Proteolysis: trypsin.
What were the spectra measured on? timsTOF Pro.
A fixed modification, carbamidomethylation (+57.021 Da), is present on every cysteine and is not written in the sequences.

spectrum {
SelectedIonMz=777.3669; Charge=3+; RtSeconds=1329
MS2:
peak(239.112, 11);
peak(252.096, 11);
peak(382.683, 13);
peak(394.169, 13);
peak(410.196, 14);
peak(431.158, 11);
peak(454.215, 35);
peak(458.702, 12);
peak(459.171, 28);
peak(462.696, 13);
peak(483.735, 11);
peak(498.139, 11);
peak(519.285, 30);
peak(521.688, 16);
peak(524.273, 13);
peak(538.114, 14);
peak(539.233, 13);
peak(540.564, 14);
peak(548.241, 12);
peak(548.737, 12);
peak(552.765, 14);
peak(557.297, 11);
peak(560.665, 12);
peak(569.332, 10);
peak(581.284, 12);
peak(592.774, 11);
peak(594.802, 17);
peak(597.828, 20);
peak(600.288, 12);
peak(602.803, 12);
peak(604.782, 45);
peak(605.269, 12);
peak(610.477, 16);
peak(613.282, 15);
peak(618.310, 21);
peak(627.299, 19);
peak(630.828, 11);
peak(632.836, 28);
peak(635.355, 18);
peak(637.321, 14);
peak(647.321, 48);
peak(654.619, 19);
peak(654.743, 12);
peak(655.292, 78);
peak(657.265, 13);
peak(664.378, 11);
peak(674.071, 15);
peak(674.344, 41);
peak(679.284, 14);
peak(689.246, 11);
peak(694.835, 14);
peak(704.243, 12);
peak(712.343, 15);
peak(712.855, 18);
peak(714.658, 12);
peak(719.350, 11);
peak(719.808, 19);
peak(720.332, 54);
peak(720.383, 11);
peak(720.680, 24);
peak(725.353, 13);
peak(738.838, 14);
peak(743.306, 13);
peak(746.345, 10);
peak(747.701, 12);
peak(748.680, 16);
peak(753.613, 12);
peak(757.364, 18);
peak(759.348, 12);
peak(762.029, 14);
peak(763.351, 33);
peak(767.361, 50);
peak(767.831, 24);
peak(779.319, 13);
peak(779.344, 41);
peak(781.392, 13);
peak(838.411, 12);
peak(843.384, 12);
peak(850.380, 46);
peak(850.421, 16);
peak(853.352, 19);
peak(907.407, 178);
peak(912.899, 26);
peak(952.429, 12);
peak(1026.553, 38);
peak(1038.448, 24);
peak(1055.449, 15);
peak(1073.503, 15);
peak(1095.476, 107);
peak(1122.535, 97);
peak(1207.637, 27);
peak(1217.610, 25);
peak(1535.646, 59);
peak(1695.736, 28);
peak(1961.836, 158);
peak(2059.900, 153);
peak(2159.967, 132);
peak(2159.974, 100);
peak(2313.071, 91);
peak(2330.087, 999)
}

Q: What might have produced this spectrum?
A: AVVVHEKEDDLGMGSDEESKR (0.99)

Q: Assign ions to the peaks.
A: 454.215 -> y8^2+ | 519.285 -> y4 | 539.233 -> y10-H2O^2+ | 548.241 -> y10^2+ | 552.765 -> b10-H2O^2+ | 604.782 -> y11^2+ | 618.310 -> b11^2+ | 635.355 -> b6 | 712.343 -> b13^2+ | 719.808 -> y13^2+ | 746.345 -> y6-NH3 | 763.351 -> y6 | 850.380 -> y7 | 907.407 -> y8 | 912.899 -> y16^2+ | 1038.448 -> y9 | 1095.476 -> y10 | 1122.535 -> b10 | 1217.610 -> b11-H2O | 1695.736 -> y15 | 1961.836 -> y17 | 2159.974 -> y19 | 2330.087 -> parent